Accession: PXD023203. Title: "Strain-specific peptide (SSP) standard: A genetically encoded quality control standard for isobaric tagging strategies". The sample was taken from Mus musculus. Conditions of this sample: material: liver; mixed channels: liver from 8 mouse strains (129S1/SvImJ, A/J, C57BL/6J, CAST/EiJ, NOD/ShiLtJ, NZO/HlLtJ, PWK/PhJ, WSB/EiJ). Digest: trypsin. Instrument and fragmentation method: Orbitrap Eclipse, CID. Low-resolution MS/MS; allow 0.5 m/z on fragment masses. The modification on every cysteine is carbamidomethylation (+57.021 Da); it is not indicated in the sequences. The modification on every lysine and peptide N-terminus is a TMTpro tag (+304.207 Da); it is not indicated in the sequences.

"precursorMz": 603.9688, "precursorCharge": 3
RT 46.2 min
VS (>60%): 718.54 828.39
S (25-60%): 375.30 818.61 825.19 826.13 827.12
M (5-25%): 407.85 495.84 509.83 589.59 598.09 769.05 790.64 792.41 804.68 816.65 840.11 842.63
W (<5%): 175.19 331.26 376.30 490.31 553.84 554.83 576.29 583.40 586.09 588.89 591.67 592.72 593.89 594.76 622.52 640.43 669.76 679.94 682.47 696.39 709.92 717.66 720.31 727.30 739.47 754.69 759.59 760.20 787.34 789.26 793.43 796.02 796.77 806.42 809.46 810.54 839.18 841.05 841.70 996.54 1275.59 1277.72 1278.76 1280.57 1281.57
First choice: unknown